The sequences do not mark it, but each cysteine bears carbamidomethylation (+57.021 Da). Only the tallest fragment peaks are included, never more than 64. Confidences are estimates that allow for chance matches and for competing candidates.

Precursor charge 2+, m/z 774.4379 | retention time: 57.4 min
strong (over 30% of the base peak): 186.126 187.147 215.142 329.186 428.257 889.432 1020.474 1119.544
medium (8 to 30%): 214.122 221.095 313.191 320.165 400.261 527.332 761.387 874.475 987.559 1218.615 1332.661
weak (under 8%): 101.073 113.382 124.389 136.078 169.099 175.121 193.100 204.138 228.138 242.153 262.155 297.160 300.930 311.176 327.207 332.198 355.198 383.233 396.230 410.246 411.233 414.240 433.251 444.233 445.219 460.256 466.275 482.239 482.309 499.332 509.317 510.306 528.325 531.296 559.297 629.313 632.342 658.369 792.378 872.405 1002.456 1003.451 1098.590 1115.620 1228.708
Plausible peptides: {"GYVLQLLETAQQGK": 0.90}
Modifications: none
Chemical formula: C69H114N18O22
Monoisotopic mass: 1546.8355 Da
Backbone bonds with an ion: 11 of 13
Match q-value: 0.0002
Protein match: tRNA modification GTPase MnmE (mnmE, A0A1D2M074)
Protein positions: 205-218
Species: Brochothrix thermosphacta
Measured neutral mass: 1546.861 Da
Order not fixed by the main ion series: G1-Y2, G13-K14
Interpreted peaks:
* 204.14 = y2
* 332.20 = y3
* 460.26 = y4
* 531.30 = y5
* 632.34 = y6
* 761.39 = y7
* 874.48 = y8
* 987.56 = y9
* 1115.62 = y10
* 1228.71 = y11
* 221.10 = b2
* 320.17 = b3
* 433.25 = b4
* 186.13 = y2-H2O
* 1098.59 = y10-NH3
* 193.10 = a2
* 101.07 = Imm-Q
* 136.08 = Imm-Y

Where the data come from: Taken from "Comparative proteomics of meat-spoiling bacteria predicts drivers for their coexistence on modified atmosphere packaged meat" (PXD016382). Digestion of the proteins employed trypsin. The instrument in this experiment was Q Exactive HF-X; ions were fragmented by HCD.